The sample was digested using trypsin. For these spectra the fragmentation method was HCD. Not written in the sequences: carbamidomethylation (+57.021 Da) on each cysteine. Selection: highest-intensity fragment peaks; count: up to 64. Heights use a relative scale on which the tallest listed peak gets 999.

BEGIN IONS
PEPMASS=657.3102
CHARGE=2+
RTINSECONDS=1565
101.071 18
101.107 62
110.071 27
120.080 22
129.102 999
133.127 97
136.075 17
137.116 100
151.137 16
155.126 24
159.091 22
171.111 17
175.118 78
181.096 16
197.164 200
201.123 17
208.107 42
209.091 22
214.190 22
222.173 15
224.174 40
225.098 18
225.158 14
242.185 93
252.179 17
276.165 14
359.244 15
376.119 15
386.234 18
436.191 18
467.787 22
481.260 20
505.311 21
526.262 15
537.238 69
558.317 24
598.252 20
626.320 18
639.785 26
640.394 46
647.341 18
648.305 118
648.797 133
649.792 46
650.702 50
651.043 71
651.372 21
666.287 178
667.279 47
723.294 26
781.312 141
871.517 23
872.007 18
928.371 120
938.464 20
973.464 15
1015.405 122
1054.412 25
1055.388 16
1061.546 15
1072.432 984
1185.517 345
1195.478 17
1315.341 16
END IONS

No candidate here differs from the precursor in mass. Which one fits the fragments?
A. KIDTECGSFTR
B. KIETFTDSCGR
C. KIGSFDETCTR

The answer is C, KIGSFDETCTR. b and y ions that find a matching peak: 5 for A, 4 for B and 12 for C.

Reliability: 99%
Identified fragments: a(1) = 101.107; imm. F = 120.080; internal-IG = 171.111; y(1) = 175.118; a(2) = 214.190; b(2)-H2O = 224.174; b(2)-NH3 = 225.158; b(2) = 242.185; y(2) = 276.165; b(4) = 386.234; y(3) = 436.191; y(4) = 537.238; parent-H2O^2+ = 648.305; parent-NH3^2+ = 648.797; y(5) = 666.287; y(6) = 781.312; y(7) = 928.371; y(8) = 1015.405; y(9)-H2O = 1054.412; y(9)-NH3 = 1055.388; y(9) = 1072.432; y(10) = 1185.517